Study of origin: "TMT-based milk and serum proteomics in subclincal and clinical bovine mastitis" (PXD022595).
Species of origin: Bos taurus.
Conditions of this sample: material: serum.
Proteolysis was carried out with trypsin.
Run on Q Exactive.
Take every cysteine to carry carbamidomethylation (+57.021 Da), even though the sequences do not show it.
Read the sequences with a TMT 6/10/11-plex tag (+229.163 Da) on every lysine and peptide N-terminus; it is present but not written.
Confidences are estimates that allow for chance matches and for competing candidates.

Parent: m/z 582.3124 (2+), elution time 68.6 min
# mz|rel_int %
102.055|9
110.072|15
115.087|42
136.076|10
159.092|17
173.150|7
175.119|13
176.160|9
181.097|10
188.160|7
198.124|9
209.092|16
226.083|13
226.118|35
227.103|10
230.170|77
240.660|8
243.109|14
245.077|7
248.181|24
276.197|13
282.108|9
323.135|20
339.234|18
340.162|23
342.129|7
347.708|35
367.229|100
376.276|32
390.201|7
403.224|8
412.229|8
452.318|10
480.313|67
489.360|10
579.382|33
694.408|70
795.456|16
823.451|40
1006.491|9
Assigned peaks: y1 +R 175.12, b1 +C 390.20, W immonium 159.09, tag ion 230.17
Best hit: CIVSGWGR
Estimated confidence: probable, 90%
Modifications: only the fixed ones
Elemental formula: C48[13C]4H83N14[15N]O13S
Precursor mass error: -1.5 ppm
Backbone bonds with an ion: 2 of 7
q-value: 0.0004
Order not shown by the fragments: I2-G7